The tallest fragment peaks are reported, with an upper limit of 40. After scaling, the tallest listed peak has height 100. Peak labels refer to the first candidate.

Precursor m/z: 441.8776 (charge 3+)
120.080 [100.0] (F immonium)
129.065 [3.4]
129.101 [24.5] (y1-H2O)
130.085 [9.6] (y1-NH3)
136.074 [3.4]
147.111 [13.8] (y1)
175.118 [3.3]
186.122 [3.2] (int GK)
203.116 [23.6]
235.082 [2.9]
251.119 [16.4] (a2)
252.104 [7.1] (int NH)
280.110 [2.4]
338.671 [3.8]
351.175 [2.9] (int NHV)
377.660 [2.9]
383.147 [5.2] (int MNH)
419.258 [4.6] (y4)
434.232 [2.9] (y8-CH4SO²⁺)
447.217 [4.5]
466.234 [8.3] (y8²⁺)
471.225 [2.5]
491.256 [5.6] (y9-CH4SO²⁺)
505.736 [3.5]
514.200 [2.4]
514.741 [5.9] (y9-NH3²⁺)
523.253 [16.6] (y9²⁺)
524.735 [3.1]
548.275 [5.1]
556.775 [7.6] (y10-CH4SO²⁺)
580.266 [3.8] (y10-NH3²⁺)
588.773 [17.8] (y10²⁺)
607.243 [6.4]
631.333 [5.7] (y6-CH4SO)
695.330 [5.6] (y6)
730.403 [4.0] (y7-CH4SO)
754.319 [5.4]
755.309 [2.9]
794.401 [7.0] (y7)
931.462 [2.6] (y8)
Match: FMNHVM(ox)ESGKK - 0.99
Chemical formula: C56H90N16O17S2 | Precursor mass error: -0.1 ppm | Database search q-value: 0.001 | Neutral mass: 1322.611 Da | Order not fixed by the main ion series: M6-E7, S8-K10

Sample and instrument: Peptides were generated by digestion with trypsin. Instrument = Orbitrap Exploris 480; fragmentation = HCD.